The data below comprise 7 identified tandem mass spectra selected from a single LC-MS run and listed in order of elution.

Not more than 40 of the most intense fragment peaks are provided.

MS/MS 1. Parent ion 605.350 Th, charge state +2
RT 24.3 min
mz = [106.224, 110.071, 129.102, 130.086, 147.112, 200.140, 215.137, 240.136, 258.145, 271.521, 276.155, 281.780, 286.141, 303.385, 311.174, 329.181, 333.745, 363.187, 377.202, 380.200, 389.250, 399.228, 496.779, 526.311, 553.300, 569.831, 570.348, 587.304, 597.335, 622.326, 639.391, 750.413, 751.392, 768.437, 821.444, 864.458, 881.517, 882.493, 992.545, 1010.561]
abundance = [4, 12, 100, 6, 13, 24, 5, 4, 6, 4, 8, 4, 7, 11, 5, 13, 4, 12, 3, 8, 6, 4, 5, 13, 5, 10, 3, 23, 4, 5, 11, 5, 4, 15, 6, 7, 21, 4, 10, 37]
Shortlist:
1. AKEIELHNKK 0.99
Fragment ions: Imm-H = 110.07, y1-18 = 129.10, y1-17 = 130.09, y1 = 147.11, b2 = 200.14, int KE-18 = 240.14, int KE = 258.15, b3-18 = 311.17, b3 = 329.18, y3 = 389.25, y8-18^2 = 496.78, y4 = 526.31, b5-18 = 553.30, y9^2 = 569.83, y5 = 639.39, y6 = 768.44, b7 = 821.44, y7 = 881.52, y8-18 = 992.55, y8 = 1010.56

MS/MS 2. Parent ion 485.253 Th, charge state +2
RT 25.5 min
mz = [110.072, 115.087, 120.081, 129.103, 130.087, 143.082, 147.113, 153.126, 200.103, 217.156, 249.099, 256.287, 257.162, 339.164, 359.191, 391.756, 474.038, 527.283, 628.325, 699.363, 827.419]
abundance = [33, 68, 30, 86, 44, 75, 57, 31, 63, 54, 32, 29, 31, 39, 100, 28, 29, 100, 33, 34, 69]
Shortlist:
1. AAGAATPAPDK 0.99
Fragment ions: a2 = 115.09, y1-18 = 129.10, y1-17 = 130.09, b2 = 143.08, y1 = 147.11, b3 = 200.10, y3 = 359.19, y5 = 527.28, y6 = 628.33, y7 = 699.36, y9 = 827.42

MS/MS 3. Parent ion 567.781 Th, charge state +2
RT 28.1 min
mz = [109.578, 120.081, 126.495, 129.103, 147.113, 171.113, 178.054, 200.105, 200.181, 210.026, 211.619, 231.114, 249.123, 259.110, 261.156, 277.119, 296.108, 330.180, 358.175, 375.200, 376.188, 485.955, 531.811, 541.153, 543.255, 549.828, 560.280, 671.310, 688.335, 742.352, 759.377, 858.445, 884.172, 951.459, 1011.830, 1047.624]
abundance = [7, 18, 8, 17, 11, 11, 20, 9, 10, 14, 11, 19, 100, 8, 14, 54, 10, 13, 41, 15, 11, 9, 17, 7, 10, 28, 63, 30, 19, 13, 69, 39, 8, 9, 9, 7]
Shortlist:
1. EFVAQGQNNK 0.99
Fragment ions: Imm-F = 120.08, y1-18 = 129.10, y1 = 147.11, int VA = 171.11, int AQ = 200.11, a2 = 249.12, b2-18 = 259.11, y2 = 261.16, b2 = 277.12, b3-18 = 358.18, y3 = 375.20, b3 = 376.19, y5-17 = 543.26, y5 = 560.28, y6-17 = 671.31, y6 = 688.34, b7-18 = 742.35, y7 = 759.38, y8 = 858.45

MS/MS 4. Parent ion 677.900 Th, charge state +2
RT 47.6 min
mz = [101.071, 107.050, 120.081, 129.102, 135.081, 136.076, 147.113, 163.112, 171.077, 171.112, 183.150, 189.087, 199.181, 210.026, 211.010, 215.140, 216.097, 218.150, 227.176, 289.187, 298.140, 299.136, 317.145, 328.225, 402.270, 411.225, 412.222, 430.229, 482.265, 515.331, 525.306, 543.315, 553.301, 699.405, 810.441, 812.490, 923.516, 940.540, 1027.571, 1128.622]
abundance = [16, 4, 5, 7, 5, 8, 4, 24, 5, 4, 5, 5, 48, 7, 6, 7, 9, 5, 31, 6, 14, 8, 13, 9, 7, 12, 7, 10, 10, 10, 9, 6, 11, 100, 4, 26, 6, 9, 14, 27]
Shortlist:
1. LLTSQIPAELAAK 0.99
Fragment ions: Imm-Q = 101.07, y1-18 = 129.10, y1 = 147.11, int TS-18 = 171.08, int TS = 189.09, a2 = 199.18, int LT = 215.14, int SQ = 216.10, y2 = 218.15, b2 = 227.18, y3 = 289.19, int PAE = 298.14, int TSQ-18 = 299.14, int TSQ = 317.15, b3 = 328.23, y4 = 402.27, int IPAE = 411.23, int LTSQ = 430.23, int PAELA = 482.27, b5-18 = 525.31, b5 = 543.32, int PAELAA = 553.30, y7 = 699.41, y8 = 812.49, y9-17 = 923.52, y9 = 940.54, y10 = 1027.57, y11 = 1128.62

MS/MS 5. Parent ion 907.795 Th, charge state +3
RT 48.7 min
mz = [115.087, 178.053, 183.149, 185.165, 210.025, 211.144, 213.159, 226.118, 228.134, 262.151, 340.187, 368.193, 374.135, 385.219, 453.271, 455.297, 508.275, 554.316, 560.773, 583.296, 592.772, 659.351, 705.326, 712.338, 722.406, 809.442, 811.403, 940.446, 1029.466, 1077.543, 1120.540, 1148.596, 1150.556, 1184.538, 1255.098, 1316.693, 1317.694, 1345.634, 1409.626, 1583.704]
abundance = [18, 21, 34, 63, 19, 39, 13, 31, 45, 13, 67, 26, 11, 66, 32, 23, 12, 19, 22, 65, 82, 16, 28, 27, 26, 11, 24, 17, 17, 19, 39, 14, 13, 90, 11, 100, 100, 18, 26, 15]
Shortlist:
1. VIPLEITSVSVSSPQPM[Oxidation]EVEPSHSR 0.90
Fragment ions: a2 = 185.17, b2 = 213.16, y2 = 262.15, int PLE = 340.19, int PM[Oxidation]E = 374.14, int IPLE = 453.27, int PLEIT = 554.32, y10-64^2 = 560.77, y5 = 583.30, y10^2 = 592.77, y12^2 = 705.33, y6 = 712.34, y7 = 811.40, y8 = 940.45, y10-64 = 1120.54, y10 = 1184.54, y23^2 = 1255.10, y12 = 1409.63, y14 = 1583.70

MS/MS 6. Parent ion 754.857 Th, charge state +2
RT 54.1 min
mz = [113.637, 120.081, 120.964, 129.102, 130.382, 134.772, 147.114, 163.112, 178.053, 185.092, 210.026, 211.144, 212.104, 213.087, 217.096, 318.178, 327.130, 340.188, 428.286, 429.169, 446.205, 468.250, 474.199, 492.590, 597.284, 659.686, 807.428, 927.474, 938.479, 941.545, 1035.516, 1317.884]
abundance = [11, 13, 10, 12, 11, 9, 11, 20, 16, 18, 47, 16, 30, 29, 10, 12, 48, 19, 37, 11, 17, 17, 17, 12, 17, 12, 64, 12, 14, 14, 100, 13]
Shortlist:
1. DPNFPMPIEYSAK 0.99
Fragment ions: Imm-F = 120.08, y1-18 = 129.10, y1 = 147.11, a2 = 185.09, int PI = 211.14, int PN = 212.10, b2 = 213.09, b3 = 327.13, int PIE = 340.19, a4 = 446.21, y4 = 468.25, b4 = 474.20, y5 = 597.28, y7 = 807.43, y8 = 938.48, y9 = 1035.52

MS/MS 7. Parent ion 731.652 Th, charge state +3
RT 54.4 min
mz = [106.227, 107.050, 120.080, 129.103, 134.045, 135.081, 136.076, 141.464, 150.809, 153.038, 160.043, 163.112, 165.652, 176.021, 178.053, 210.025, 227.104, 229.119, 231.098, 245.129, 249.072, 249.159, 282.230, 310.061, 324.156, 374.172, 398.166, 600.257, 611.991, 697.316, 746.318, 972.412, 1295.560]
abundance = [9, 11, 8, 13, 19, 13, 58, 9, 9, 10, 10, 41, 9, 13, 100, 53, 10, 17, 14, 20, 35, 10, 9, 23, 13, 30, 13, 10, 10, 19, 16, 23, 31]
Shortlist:
1. TEEEKEPEPPEPFEYLDD 0.90
Fragment ions: Imm-F = 120.08, y1 = 134.05, Imm-Y = 136.08, b2 = 231.10, y2 = 249.07, int PEP = 324.16, int EPF = 374.17, b5-17 = 600.26, int PPEPFE = 697.32, b6 = 746.32, b8 = 972.41, b11 = 1295.56

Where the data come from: Digested with trypsin. Mass spectrometer Q Exactive, fragmentation HCD.